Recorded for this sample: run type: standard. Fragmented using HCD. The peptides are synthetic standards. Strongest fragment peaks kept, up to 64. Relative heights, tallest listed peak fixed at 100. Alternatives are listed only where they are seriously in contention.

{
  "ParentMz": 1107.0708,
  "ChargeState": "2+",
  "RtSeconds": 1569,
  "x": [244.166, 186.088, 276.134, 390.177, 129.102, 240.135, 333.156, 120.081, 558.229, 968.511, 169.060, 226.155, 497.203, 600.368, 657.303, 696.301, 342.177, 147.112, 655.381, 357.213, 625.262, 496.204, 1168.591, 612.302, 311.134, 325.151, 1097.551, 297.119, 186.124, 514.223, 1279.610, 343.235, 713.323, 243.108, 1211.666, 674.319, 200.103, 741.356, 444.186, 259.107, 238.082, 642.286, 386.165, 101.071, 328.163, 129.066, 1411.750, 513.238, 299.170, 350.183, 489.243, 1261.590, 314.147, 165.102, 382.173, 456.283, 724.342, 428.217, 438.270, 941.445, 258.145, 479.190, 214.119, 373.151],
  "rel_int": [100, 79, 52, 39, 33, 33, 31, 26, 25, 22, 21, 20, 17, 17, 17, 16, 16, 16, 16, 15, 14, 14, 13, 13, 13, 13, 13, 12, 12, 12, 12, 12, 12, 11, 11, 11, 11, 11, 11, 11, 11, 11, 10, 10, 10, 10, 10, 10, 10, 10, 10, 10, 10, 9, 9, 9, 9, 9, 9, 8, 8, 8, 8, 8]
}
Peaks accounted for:
101.071 immonium Q
120.081 immonium F
129.102 y1-H2O
147.112 y1
169.060 b2-NH3
186.088 b2
226.155 y2-H2O
244.166 y2
299.170 int(VQA)
314.147 int(GQQ)
328.163 int(QQA)
333.156 b3
342.177 int(QNV)
343.235 y3
357.213 int(VEK)
386.165 int(QAEG)
390.177 int(FQN)
444.186 b4-NH3
456.283 int(VEKV)
489.243 int(FQNV)
558.229 b5-NH3
600.368 y5
657.303 b6-NH3
674.319 b6
1211.666 y11
1411.750 y13
Likeliest peptide: GQFQNVQAEGQQAQVEKVPK, strong, 90%
Calculated monoisotopic mass: 2212.1236 Da; Bond coverage: 9 of 19; Order not fixed by the main ion series: G1-Q2, Q4-V6, A8-E9, G10-V15, E16-K17